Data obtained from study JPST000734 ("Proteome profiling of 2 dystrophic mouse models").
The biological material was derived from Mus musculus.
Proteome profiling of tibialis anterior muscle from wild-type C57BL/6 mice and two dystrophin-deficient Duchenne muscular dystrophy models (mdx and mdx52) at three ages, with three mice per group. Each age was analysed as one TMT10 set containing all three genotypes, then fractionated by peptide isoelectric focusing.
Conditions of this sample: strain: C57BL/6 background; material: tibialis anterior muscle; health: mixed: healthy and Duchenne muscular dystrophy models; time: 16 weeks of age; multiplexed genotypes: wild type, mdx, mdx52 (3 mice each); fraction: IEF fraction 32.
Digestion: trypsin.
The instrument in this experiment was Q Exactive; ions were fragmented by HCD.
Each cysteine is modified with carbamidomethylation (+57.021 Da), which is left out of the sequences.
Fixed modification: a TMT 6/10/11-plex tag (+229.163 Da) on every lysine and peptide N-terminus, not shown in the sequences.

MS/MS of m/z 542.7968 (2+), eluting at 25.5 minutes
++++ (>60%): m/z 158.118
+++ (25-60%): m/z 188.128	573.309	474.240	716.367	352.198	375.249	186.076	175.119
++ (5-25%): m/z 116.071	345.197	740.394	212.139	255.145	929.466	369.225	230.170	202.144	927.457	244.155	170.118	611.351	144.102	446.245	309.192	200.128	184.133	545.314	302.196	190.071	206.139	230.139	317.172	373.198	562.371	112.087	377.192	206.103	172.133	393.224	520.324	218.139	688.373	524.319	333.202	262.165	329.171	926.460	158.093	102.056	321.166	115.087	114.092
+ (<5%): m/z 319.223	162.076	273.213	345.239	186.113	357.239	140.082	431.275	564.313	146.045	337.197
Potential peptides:
- DEVE[+14.0157]PPR (probable, 90%)
Mods: methylation on E4 | Formula: C44[13C]4H78N11[15N]O16 | Theoretical neutral mass: 1083.5763 Da | Explained intensity: 37% | Measured neutral mass: 1083.579 Da
Labelled peaks: 175.12 -> y1, 369.23 -> y3, 611.35 -> y5, 740.39 -> y6, 345.20 -> b1, 474.24 -> b2, 573.31 -> b3, 716.37 -> b4, 158.09 -> y1-NH3, 255.15 -> y2-NH3, 352.20 -> y3-NH3, 446.25 -> a2, 545.31 -> a3, 688.37 -> a4, 102.06 -> immonium E, 112.09 -> immonium R-NH3, 230.17 -> tag ion